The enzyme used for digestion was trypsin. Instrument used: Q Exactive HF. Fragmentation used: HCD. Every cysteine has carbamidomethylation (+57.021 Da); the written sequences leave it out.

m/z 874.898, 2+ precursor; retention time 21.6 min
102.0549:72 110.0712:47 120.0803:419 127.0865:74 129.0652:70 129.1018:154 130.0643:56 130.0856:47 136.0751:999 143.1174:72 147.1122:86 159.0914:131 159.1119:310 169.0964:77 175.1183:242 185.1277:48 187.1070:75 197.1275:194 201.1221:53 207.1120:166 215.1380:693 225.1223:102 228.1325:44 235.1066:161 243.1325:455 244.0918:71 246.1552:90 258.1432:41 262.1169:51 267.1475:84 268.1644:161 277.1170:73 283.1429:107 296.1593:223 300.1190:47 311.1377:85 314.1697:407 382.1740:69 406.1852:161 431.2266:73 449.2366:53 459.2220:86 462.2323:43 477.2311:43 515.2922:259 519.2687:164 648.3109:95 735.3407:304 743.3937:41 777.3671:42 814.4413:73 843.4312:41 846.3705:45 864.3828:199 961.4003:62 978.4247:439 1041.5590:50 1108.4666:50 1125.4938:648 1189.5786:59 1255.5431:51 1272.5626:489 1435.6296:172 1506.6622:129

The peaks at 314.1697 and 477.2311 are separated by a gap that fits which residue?
A residue mass of 163.0633, that of tyrosine (Y), matches the observed gap of 163.0614.

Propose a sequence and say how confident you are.
EIAYFFNESEICAR
Estimated confidence: 99%
Also possible: none close

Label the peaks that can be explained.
{"102.0549": "a1", "120.0803": "imm. F", "136.0751": "imm. Y", "175.1183": "y1", "185.1277": "IA internal", "207.1120": "AY-CO internal", "215.1380": "a2", "225.1223": "b2-H2O", "235.1066": "AY internal", "243.1325": "b2", "244.0918": "NE internal", "246.1552": "y2", "262.1169": "FN internal", "283.1429": "YF-CO internal", "296.1593": "b3-H2O", "311.1377": "YF internal", "314.1697": "b3", "382.1740": "AYF internal", "406.1852": "y3", "449.2366": "a4", "459.2220": "b4-H2O", "477.2311": "b4", "519.2687": "y4", "648.3109": "y5", "735.3407": "y6", "846.3705": "y7-H2O", "864.3828": "y7", "961.4003": "y8-NH3", "978.4247": "y8", "1108.4666": "y9-NH3", "1125.4938": "y9", "1255.5431": "y10-NH3", "1272.5626": "y10", "1435.6296": "y11", "1506.6622": "y12"}

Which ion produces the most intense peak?
Ion imm. Y is the peak at m/z 136.0751: the immonium ion of tyrosine.